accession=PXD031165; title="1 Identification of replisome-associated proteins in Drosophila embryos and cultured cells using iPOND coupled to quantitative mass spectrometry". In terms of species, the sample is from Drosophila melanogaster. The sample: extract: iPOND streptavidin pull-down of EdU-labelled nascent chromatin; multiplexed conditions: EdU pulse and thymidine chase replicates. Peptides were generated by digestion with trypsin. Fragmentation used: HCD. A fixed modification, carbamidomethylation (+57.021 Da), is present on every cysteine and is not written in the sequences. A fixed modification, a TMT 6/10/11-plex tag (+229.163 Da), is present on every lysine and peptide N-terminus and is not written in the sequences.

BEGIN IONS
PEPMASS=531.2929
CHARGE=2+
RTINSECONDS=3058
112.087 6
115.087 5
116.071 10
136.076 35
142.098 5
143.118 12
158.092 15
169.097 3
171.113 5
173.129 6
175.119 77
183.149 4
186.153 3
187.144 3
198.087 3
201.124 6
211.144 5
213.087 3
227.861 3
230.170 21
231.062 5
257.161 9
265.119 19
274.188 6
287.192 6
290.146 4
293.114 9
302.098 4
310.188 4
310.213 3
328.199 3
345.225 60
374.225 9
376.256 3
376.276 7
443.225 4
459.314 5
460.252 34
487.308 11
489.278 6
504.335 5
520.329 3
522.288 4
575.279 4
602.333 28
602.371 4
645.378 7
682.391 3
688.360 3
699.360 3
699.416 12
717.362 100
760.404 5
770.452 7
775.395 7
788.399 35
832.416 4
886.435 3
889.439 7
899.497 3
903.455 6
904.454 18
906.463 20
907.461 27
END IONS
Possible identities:
1. GSLDDAVR (confidence 99%)
Chemical formula: C41[13C]4H77N12[15N]O16
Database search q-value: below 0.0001
Source protein: Structural maintenance of chromosomes protein (SMC1, Q9VCD8)
Position in protein: 968-975
Organism: Drosophila melanogaster
Neutral mass: 1060.571 Da
Order taken from the database: none
Assignments:
112.087 → imm R-17
143.118 → int AV-28
158.092 → y1-17
171.113 → int AV
173.129 → int SL-28
175.119 → y1
201.124 → int SL
230.170 → whole tag
231.062 → int DD
257.161 → y2-17
274.188 → y2
287.192 → b1
302.098 → int DDA
328.199 → y3-17
345.225 → y3
374.225 → b2
443.225 → y4-17
459.314 → a3
460.252 → y4
487.308 → b3
522.288 → precursor-18^2
575.279 → y5
602.333 → b4
688.360 → y6
717.362 → b5
760.404 → a6
775.395 → y7
788.399 → b6